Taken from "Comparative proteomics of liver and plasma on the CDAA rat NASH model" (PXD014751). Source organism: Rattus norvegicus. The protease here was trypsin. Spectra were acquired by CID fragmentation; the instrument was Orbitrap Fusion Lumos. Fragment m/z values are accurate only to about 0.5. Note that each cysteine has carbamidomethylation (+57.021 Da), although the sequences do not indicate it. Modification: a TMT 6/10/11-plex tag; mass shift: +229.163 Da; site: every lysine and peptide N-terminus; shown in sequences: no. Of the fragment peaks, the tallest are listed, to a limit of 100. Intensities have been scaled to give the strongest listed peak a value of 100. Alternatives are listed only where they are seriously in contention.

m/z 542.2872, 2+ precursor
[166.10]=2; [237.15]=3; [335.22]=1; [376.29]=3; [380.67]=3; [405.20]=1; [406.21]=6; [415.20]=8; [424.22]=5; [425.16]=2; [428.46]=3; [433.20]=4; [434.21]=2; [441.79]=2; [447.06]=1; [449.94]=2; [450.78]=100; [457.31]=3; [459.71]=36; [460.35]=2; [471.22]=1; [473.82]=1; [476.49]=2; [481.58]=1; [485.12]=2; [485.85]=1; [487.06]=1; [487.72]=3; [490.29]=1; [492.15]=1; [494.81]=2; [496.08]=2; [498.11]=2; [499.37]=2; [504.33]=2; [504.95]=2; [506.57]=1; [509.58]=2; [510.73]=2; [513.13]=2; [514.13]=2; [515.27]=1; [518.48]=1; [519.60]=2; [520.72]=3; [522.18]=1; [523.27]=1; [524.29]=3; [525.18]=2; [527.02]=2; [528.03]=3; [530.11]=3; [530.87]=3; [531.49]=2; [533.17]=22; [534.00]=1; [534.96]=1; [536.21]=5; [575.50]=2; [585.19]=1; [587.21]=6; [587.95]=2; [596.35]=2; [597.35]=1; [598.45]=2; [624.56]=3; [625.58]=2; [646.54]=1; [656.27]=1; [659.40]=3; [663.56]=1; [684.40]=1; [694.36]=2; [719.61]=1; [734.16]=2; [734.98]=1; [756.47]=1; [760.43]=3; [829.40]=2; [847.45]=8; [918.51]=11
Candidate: VVACTSAF
How sure: 0.80
Alternatives: -
Neutral mass: 1082.560 Da
Labelled peaks: y2 at 237.15 | b2 at 428.46 | precursor-H2O++ at 533.17 | b4 at 659.40 | b5 at 760.43 | b6 at 847.45 | b7 at 918.51